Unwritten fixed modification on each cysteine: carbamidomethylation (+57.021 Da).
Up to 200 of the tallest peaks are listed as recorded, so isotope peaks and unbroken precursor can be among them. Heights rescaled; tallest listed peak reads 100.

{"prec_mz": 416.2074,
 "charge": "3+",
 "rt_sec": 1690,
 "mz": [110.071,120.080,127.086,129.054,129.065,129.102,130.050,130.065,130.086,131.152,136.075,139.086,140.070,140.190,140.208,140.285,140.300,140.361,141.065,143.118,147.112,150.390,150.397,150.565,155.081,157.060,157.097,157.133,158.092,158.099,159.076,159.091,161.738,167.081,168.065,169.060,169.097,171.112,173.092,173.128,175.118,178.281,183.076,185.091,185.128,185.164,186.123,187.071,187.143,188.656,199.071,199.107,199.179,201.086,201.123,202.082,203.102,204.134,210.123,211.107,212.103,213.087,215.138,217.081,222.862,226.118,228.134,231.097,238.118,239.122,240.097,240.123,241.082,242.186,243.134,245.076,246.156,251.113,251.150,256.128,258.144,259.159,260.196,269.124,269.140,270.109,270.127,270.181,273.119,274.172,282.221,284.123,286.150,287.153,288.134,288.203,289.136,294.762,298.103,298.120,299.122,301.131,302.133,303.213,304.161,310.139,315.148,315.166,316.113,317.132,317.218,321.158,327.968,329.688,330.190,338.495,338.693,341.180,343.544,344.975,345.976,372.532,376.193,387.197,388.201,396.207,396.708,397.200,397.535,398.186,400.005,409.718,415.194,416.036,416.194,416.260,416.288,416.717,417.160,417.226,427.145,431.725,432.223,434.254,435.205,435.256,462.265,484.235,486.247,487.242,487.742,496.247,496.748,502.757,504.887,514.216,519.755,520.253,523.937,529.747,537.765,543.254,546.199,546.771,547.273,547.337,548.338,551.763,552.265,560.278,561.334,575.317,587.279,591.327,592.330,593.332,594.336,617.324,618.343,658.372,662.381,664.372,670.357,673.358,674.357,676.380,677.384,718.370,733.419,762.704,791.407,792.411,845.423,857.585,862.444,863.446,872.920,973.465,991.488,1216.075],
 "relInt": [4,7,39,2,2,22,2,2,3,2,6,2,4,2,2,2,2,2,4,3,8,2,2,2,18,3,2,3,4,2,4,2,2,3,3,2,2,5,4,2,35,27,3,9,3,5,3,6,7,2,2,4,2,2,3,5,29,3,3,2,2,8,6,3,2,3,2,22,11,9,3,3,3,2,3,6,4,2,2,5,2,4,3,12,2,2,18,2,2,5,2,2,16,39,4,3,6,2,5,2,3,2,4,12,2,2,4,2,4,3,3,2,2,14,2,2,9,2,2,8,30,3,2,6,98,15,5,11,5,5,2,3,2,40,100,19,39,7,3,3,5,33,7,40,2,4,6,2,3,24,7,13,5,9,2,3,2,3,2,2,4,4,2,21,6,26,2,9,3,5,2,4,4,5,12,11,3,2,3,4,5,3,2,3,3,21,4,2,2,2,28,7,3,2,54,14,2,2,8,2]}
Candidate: GPTEADELMKR (0.99)
Mods: none | Matched intensity: 43% | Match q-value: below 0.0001 | Taxon: Homo sapiens | Observed mass: 1245.600 Da | Stretches of unproven order: none
Marked peaks:
a2 127.086
b2 155.081
y1-NH3 158.092
int(AD-CO) 159.076
int(PT-CO) 171.112
int(EA-CO) 173.092
y1 175.118
int(EA-H2O) 183.076
int(AD) 187.071
int(PT) 199.107
int(EA) 201.086
int(TE-CO) 203.102
int(TE-H2O) 213.087
int(EL-CO) 215.138
int(DE-CO) 217.081
a3 228.134
int(TE) 231.097
b3-H2O 238.118
int(EL) 243.134
int(DE) 245.076
b3 256.128
y4^2 274.172
int(TEA-H2O) 284.123
int(EAD-H2O) 298.103
int(TEA) 302.133
y2 303.213
int(EAD) 316.113
y5-H2O^2 329.688
y5-H2O^2 iso1 330.190
y5^2 338.693
y6-H2O^2 387.197
y6^2 396.207
y6^2 iso1 396.708
y10^3 397.200
y10^3 iso1 397.535
int(TEAD) 417.160
y7^2 431.725
y7^2 iso1 432.223
y3 434.254
y3 iso1 435.256
y8-H2O^2 487.242
y8-H2O^2 iso1 487.742
y8^2 496.247
y8^2 iso1 496.748
int(PTEAD) 514.216
y9-H2O^2 537.765
y9^2 546.771
y9^2 iso1 547.273
y4 547.337
y4 iso1 548.338
y5-H2O 658.372
y5 676.380
y5 iso1 677.384
y6 791.407
y6 iso1 792.411
y7-NH3 845.423
y7 862.444
y7 iso1 863.446
y8 991.488

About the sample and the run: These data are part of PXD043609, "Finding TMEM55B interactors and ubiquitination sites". Sample source (organism): Homo sapiens. Experimental condition: strain: U2OS; material: cells; genotype: overexpression of TMEM55B-GFP; extract: GFP immunoprecipitation, gel bands. Digested with trypsin. Tandem mass spectra were obtained on Orbitrap Fusion Lumos by means of HCD fragmentation.